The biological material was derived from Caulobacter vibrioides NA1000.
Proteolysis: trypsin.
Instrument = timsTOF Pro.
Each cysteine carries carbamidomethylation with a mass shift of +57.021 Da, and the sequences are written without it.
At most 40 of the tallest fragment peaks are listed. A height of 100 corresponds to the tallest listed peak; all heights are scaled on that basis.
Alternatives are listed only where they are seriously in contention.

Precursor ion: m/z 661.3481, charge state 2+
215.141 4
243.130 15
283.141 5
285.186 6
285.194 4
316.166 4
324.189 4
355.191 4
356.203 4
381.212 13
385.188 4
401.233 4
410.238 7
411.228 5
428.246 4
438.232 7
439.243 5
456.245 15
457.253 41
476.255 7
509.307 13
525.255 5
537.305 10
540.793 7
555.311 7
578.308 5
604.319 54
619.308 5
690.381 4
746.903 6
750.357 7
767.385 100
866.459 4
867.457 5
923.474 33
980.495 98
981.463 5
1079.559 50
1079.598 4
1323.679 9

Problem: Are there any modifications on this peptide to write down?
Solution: Negative.

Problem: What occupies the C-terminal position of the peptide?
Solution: Arginine, i.e. R.

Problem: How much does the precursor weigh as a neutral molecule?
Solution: M = (m/z − 1.00728) × 2 = 1320.682 Da.

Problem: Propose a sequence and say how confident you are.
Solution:
1) ELVGGVYFGQPR (near certain, 99%)

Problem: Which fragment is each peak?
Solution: 767.385 y6+ | 980.495 y9+ | 604.319 y5+ | 1079.559 y10+ | 457.253 y4+ | 923.474 y8+ | 243.130 b2+ | 456.245 b5+ | 381.212 b4-H2O+ | 537.305 b6-H2O+ | 750.357 y6-NH3+ | 555.311 b6+ | 438.232 b5-H2O+ | 283.141 int GQP | 439.243 y4-H2O+ | 215.141 a2+ | 324.189 b3-H2O+ | 866.459 y7+

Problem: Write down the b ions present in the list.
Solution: b2, b5 and b6.

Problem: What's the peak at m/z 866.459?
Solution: The peak at m/z 866.459 is assigned to y7+, which represents the last 7 residues (VYFGQPR), charge 1+.